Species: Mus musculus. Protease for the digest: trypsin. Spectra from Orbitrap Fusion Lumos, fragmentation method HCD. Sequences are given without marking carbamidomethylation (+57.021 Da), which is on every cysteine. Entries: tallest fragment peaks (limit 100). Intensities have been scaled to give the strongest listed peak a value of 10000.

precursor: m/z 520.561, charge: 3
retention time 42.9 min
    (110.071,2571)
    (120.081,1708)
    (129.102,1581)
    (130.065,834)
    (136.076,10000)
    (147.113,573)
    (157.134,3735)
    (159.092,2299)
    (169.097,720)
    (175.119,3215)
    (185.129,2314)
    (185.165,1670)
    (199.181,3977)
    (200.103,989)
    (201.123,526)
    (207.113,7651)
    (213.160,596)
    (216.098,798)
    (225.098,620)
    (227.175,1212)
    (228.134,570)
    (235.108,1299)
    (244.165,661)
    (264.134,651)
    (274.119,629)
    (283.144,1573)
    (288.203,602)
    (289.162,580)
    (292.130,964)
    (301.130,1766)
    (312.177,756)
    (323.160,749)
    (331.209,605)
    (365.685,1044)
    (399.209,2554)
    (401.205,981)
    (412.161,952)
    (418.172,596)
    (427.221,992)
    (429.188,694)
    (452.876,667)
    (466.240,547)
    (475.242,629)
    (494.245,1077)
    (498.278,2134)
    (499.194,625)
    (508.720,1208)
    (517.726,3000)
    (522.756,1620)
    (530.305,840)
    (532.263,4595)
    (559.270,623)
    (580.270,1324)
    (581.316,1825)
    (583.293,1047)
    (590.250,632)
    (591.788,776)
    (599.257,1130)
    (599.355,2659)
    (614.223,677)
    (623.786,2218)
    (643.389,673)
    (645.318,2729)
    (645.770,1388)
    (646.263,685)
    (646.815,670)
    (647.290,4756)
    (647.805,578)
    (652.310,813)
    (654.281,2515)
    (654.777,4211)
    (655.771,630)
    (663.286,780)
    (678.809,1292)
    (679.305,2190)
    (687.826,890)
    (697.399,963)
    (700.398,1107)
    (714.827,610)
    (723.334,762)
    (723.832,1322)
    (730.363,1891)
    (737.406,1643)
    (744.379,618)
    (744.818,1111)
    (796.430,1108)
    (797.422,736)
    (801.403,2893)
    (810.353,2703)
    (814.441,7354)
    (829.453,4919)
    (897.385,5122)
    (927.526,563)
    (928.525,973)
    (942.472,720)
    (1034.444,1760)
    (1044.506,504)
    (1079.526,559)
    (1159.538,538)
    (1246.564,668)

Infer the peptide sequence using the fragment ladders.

In neutral form, the 3+ precursor at m/z 520.561 has a mass of 1558.661 Da.

Beginning at water plus a proton (19.018), read the y ions from the C-terminus:
y1 175.119: +156.101 = R
y2 289.162: +114.043 = N
y3 475.242: +186.080 = W
y4 532.263: +57.021 = G
y5 647.290: +115.027 = possibly D
y6 810.353: +163.063 = Y
y7 897.385: +87.032 = S
y8 1034.444: +137.059 = H
Difference between MH+ and the last y ion: 525.22 = a stretch that the mass alone does not identify

With a proton (1.007) as the starting point, the b ladder from the N-terminus reads:
b2 235.108: +234.101 = possibly A + Y, or F + S, or H + P (order not shown)
b? 663.286: +428.178 = a stretch that the mass alone does not identify

Given the precursor mass, the b ion at 235.108 and the y ion at 1034.444 break bonds that are 291.12 apart: possibly Q + Y (order not shown)

Together the steps give [gap 234.101][gap 291.12]HSY[gap 115.027]GWNR, with each open stretch written as its mass.

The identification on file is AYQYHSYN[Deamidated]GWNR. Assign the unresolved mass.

The gap of 234.101 is AY, calculated 234.100.
The gap of 291.12 is QY, calculated 291.122.
The gap of 115.027 is N[Deamidated], calculated 115.027.
The peptide's calculated mass is 1558.659 Da.

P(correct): 99%
Labelled peaks: 175.119 y1, 289.162 y2, 475.242 y3, 532.263 y4, 647.290 y5, 810.353 y6, 897.385 y7, 1034.444 y8, 517.726 y8²⁺, 599.257 y9²⁺, 744.818 y11²⁺, 235.108 b2, 663.286 b5, 508.720 y8-H2O²⁺, 590.250 y9-H2O²⁺, 654.281 y10-H2O²⁺, 654.777 y10-NH3²⁺, 646.263 b5-NH3, 207.113 a2, 429.188 int QYH, 110.071 immonium H, 136.076 immonium Y, 159.092 immonium W